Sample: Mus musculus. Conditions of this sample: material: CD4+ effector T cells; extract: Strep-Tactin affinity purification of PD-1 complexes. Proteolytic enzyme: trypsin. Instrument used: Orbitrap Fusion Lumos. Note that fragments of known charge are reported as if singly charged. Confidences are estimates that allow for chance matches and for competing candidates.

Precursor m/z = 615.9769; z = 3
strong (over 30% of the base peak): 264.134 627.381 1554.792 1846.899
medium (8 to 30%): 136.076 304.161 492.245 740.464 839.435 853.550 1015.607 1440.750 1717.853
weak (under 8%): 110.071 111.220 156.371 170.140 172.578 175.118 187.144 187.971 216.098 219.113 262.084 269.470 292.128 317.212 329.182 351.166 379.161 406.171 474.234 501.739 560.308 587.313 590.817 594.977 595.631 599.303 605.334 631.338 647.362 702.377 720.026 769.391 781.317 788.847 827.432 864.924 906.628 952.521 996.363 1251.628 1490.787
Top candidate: [+57.0215]-AYNM[+15.9949]LDIIHAVIDER (85%); else something unlisted (15%)
Molecular formula: C80H128N22O26S | Calculated monoisotopic mass: 1844.9091 Da | Mass error: -0.1 ppm | Matched intensity: 54% | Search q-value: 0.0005 | Protein: Propionyl-CoA carboxylase beta chain, mitochondrial (Pccb, Q99MN9) | Species: Mus musculus | Stretches of unproven order: V11-D13
Fragment matches: imm. H at 110.071, imm. Y at 136.076, y1 at 175.118, internal NM[+15.9949] at 262.084, a2 at 264.134, b2 at 292.128, y2 at 304.161, b3 at 406.171, y10++ at 590.817, y5 at 631.338, y11++ at 647.362, y6 at 702.377, y13-NH3++ at 769.391, b6 at 781.317, y7 at 839.435, y8 at 952.521, y12 at 1440.750, y13-CH4SO at 1490.787, y13 at 1554.792, y14 at 1717.853